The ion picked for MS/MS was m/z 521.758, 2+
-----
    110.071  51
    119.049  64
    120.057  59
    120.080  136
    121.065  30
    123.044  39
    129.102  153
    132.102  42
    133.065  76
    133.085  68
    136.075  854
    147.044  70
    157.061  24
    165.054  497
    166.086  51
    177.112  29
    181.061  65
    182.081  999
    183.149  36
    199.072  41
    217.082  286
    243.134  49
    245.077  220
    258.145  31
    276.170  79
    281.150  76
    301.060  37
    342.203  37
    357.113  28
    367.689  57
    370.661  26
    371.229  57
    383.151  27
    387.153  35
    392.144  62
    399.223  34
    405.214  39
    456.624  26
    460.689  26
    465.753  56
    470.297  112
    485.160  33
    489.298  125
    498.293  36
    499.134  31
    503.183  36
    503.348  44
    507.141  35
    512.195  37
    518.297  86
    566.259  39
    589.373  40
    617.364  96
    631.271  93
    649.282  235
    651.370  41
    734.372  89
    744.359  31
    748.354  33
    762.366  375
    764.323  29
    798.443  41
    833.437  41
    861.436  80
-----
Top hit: DEFKELVY
Estimated confidence: 98%
Molecular formula: C49H71N9O16
Theoretical neutral mass: 1041.5019 Da
Matched intensity: 64%
Cleavages seen: 5 of 7
From protein: X-ray repair cross-complementing protein 6 (XRCC6, P12956)
Location: 523-530
Organism: Homo sapiens
Peak labels: y1 at 182.081 | y2 at 281.150 | y5 at 651.370 | y6 at 798.443 | b2 at 245.077 | b3 at 392.144 | b5 at 649.282 | b6 at 762.366 | b7 at 861.436 | b5-H2O at 631.271 | b6-H2O at 744.359 | a2 at 217.082 | a6 at 734.372 | a7 at 833.437 | int(EL) at 243.134 | int(KE) at 258.145 | int(FK) at 276.170 | int(ELV) at 342.203 | int(KEL) at 371.229 | int(EFK) at 405.214 | int(KELV) at 470.297 | int(FKEL) at 518.297 | imm. F at 120.080 | imm. Y at 136.075

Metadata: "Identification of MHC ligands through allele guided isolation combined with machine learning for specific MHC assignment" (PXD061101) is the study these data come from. The sample was taken from Homo sapiens. Conditions of this sample: strain: LP-1; material: cell line MHC class I immunopeptides; extract: 20% acetonitrile C18 elution. Peptides analyzed as is, no protease digest. MS/MS on Q Exactive, fragmentation by HCD.